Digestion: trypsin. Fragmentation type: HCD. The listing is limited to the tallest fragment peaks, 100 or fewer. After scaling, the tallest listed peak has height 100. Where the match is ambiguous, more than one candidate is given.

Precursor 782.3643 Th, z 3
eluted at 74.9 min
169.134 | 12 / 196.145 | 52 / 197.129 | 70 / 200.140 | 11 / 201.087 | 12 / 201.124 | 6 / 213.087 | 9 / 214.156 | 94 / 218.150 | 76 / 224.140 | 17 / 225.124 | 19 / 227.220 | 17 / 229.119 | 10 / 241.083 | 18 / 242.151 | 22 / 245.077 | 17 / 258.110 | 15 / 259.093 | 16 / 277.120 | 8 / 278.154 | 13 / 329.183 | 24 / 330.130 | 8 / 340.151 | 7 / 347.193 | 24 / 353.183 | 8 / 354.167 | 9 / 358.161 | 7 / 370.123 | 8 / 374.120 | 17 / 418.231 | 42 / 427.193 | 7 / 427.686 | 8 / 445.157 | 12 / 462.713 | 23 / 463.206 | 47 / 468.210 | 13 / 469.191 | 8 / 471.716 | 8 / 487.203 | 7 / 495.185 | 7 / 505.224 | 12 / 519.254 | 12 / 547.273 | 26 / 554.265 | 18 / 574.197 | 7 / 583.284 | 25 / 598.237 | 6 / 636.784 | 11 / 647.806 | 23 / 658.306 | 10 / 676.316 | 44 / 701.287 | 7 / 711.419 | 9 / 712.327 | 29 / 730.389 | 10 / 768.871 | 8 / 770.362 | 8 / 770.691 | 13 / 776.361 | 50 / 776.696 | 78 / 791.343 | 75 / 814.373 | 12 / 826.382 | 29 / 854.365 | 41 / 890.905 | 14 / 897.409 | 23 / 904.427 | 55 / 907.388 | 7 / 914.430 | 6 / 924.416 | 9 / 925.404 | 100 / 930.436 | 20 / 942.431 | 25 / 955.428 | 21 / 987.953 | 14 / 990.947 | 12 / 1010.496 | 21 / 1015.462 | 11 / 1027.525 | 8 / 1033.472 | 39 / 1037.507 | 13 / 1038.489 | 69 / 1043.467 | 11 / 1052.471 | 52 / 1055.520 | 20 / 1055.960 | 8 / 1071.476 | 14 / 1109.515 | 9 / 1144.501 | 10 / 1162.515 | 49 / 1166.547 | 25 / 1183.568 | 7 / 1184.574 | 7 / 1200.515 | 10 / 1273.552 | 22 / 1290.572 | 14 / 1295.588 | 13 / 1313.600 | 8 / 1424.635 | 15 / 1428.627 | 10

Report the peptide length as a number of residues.
20 residues in total.

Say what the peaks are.
218.15: y2 +AK, 347.19: y3 +E, 418.23: y4 +A, 547.27: y5 +E, 676.32: y6 +E, 791.34: y7 +D, 904.43: y8 +L, 1033.47: y9 +Q(+0.98), 1162.52: y10 +E, 1290.57: y11 +Q, 930.44: y16++, 987.95: y17++ +D, 1052.47: y18++ +E, 242.15: b2 +QI, 942.43: b8, 471.72: b8++, 1055.52: b9 +L, 1183.57: b10 +Q, 200.14: y2-H2O, 201.12: y2-NH3, 329.18: y3-H2O, 658.31: y6-H2O, 1015.46: y9-H2O, 1144.50: y10-H2O, 1273.55: y11-NH3, 636.78: y11-H2O++, 1043.47: y18-H2O++, 224.14: b2-H2O, 225.12: b2-NH3, 353.18: b3-H2O, 354.17: b3-NH3, 468.21: b4-H2O, 469.19: b4-NH3, 854.37: b7-NH3, 427.19: b7-H2O++, 427.69: b7-NH3++, 924.42: b8-H2O, 925.40: b8-NH3, 462.71: b8-H2O++, 463.21: b8-NH3++, 1037.51: b9-H2O, 1038.49: b9-NH3, 519.25: b9-H2O++, 1166.55: b10-NH3, 583.28: b10-H2O++, 1295.59: b11-NH3, 647.81: b11-H2O++, 1424.64: b12-NH3, 712.33: b12-H2O++, 768.87: b13-H2O++, 826.38: b14-H2O++, 890.91: b15-H2O++, 955.43: b16-H2O++, 990.95: b17-H2O++, 1055.96: b18-NH3++, 214.16: a2, 914.43: a8, 1027.53: a9, 776.36: precursor-H2O+++, 776.70: precursor-NH3+++, 201.09: internal EA, 229.12: internal LD, 241.08: internal EQ(+0.98)-H2O, 245.08: internal ED, 258.11: internal QE, 259.09: internal EQ(+0.98), 330.13: internal EEA, 340.15: internal IED-H2O, 358.16: internal IED, 374.12: internal DEE, 445.16: internal DEEA, 487.20: internal EQ(+0.98)LD, 1184.57: b10 iso1

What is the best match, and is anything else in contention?
QIEDDRNALQEQ(+0.98)LDEEAEAK (prob. 98%)

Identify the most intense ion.
It is b8-NH3 at m/z 925.404: the first 8 residues (QIEDDRNA), charge 1+ after loss of ammonia.